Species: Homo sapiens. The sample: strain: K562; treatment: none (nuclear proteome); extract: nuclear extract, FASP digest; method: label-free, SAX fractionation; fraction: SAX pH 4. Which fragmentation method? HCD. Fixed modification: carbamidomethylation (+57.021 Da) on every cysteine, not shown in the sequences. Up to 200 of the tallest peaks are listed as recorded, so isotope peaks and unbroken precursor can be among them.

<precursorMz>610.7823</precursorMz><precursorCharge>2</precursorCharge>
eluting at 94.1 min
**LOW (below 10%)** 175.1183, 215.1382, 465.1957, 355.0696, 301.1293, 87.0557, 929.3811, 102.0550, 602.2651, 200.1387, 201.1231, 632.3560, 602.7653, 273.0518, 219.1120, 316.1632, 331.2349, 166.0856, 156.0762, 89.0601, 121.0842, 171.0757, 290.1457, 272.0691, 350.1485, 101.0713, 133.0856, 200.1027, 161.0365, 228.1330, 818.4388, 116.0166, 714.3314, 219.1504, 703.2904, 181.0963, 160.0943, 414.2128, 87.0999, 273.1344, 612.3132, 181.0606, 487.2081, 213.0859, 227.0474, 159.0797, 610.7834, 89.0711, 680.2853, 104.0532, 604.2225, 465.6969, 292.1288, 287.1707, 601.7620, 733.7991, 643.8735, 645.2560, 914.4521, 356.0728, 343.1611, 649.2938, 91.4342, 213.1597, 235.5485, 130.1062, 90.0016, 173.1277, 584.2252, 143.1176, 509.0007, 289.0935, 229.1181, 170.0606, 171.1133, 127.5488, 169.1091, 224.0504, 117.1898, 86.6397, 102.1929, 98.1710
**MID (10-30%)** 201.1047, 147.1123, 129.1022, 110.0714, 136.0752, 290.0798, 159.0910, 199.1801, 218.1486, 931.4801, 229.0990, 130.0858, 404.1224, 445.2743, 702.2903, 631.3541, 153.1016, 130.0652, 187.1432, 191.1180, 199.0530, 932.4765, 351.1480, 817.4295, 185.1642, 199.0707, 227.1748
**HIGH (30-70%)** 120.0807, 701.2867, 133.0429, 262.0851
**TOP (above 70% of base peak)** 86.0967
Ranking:
#1 CENWWNLAK - near certain
Theoretical neutral mass: 1219.5444 Da
Intensity explained: 46%
Bond coverage: 7 of 8
Protein: Exportin-4 (XPO4, Q9C0E2)
Location: 723-731
Protein's organism: Homo sapiens
Observed mass: 1219.550 Da
Order not shown by the fragments: C1-E2
What each peak is: 147.1123 = y1, 218.1486 = y2, 331.2349 = y3, 445.2743 = y4, 631.3541 = y5, 817.4295 = y6, 931.4801 = y7, 290.0798 = b2, 404.1224 = b3, 129.1022 = y1-H2O, 130.0858 = y1-NH3, 200.1387 = y2-H2O, 201.1231 = y2-NH3, 914.4521 = y7-NH3, 272.0691 = b2-H2O, 133.0429 = a1, 262.0851 = a2, 601.7620 = p-H2O^2+, 602.2651 = p-NH3^2+, 414.2128 = internal-WNL, 487.2081 = internal-NWW, 86.0967 = imm(L/I), 87.0557 = imm(N), 102.0550 = imm(E), 159.0910 = imm(W), 87.0999 = imm(L/I) isotope, 130.1062 = y1-H2O isotope, 160.0943 = imm(W) isotope, 219.1504 = y2 isotope, 602.7653 = p-NH3^2+ isotope, 632.3560 = y5 isotope, 818.4388 = y6 isotope, 932.4765 = y7 isotope